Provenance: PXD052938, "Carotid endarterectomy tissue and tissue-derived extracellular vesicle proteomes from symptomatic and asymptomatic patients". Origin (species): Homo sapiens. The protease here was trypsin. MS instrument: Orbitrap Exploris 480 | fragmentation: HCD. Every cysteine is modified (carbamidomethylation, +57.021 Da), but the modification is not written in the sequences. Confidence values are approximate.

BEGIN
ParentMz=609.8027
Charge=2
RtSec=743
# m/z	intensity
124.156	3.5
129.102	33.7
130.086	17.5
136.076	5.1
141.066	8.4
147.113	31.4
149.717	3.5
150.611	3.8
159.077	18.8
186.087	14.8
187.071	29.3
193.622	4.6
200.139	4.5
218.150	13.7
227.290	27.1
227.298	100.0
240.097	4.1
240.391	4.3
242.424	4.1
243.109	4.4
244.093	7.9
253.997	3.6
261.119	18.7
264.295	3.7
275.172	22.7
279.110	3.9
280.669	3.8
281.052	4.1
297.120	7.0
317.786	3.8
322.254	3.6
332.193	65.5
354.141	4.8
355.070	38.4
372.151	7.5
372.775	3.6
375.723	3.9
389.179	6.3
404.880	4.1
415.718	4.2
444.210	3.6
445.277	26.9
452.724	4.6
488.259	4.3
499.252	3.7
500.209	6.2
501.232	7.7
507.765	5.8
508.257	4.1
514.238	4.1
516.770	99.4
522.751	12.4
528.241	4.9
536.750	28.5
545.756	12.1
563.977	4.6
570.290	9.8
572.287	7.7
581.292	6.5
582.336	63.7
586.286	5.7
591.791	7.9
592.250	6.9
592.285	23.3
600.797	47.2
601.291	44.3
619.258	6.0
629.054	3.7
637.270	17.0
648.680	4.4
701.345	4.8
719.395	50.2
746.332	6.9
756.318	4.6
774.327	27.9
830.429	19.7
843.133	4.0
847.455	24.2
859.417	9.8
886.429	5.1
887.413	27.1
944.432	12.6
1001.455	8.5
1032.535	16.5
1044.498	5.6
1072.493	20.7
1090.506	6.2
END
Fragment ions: {"147.113": "y(1) +K", "218.150": "y(2) +A", "275.172": "y(3) +G", "332.193": "y(4) +G", "445.277": "y(5) +L", "582.336": "y(6) +H", "719.395": "y(7) +H", "847.455": "y(8) +Q", "488.259": "y(9) 2+ +Q", "1032.535": "y(10) +G", "516.770": "y(10) 2+", "581.292": "y(11) 2+ +E", "187.071": "b(2) +GE", "244.093": "b(3) +G", "372.151": "b(4) +Q", "500.209": "b(5) +Q", "637.270": "b(6) +H", "774.327": "b(7) +H", "887.413": "b(8) +L", "444.210": "b(8) 2+", "944.432": "b(9) +G", "1001.455": "b(10) +G", "501.232": "b(10) 2+", "1072.493": "b(11) +A", "536.750": "b(11) 2+", "129.102": "y(1)-H2O", "130.086": "y(1)-NH3", "200.139": "y(2)-H2O", "830.429": "y(8)-NH3", "415.718": "y(8)-NH3 2+", "508.257": "y(10)-NH3 2+", "572.287": "y(11)-H2O 2+", "354.141": "b(4)-H2O", "619.258": "b(6)-H2O", "756.318": "b(7)-H2O", "528.241": "b(11)-NH3 2+", "159.077": "a(2)", "746.332": "a(7)", "859.417": "a(8)", "1044.498": "a(11)", "600.797": "parent-H2O 2+", "601.291": "parent-NH3 2+", "186.087": "internal GQ"}
Rank 1: GEGQQHHLGGAK
Confidence: confident, 99%
PTMs: none
Error: +0.6 ppm
Share of listed intensity explained: 68%
Backbone bonds with an ion: 11 of 11
Source protein: Fibrinogen gamma chain (FGG, P02679)
Position in protein: 421-432
Peptide ends: one end was not made by the enzyme